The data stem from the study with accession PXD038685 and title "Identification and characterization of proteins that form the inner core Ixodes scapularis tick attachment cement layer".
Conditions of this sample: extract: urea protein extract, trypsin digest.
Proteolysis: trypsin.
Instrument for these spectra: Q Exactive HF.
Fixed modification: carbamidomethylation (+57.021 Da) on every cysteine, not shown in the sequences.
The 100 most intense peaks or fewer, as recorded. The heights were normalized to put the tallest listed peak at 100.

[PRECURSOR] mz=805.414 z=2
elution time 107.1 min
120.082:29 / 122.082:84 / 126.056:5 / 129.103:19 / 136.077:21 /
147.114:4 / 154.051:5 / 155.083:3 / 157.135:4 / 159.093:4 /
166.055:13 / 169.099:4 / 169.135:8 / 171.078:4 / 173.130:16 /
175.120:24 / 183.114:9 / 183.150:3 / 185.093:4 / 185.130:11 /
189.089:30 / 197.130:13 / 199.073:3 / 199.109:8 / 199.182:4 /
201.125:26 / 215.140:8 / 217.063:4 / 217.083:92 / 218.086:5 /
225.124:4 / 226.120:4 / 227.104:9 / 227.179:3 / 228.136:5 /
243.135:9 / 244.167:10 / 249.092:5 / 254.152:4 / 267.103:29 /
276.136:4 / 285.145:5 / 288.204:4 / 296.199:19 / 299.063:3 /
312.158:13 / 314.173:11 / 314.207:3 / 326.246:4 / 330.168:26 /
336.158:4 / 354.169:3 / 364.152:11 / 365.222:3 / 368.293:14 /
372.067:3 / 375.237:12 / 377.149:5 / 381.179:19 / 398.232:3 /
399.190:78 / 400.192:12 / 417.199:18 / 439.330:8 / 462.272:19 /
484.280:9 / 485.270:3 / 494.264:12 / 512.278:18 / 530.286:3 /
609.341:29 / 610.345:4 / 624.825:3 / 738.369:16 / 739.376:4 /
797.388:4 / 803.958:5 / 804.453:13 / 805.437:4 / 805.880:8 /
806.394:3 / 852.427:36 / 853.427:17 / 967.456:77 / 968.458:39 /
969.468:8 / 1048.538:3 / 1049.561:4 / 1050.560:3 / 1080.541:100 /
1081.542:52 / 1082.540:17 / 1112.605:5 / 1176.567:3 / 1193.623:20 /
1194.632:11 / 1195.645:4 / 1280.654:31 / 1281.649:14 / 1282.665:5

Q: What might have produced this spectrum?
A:
1) SELSILDNEFSSIR [99%]

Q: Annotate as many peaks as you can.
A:
175.12: y_1
288.20: y_2
375.24: y_3
462.27: y_4
609.34: y_5
852.43: y_7
967.46: y_8
1080.54: y_9
1193.62: y_10
1280.65: y_11
217.08: b_2
330.17: b_3
417.20: b_4
530.29: b_5
199.07: b_2-H2O
312.16: b_3-H2O
399.19: b_4-H2O
512.28: b_5-H2O
189.09: a_2
173.13: int(LS-CO)
183.11: int(LS-H2O)
199.18: int(IL-CO)
201.13: int(LS)
215.14: int(EL-CO)
225.12: int(EL-H2O)
227.18: int(IL)
243.14: int(EL)
296.20: int(LSI-H2O)
314.21: int(LSI)
364.15: int(EFS)
120.08: imm(F)
218.09: b_2 iso1
400.19: b_4-H2O iso1
610.35: y_5 iso1
853.43: y_7 iso1
968.46: y_8 iso1
969.47: y_8 iso2
1081.54: y_9 iso1
1082.54: y_9 iso2
1194.63: y_10 iso1
1195.65: y_10 iso2
1281.65: y_11 iso1

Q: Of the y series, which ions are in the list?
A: y1, y2, y3, y4, y5, y7, y8, y9, y10 and y11.

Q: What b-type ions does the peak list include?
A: b2, b3, b4 and b5.

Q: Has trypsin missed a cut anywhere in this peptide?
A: Zero.

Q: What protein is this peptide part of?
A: Heat shock protein 20.6, putative (IscW_ISCW017709, B7PIN1, Ixodes scapularis), residues 12 to 25.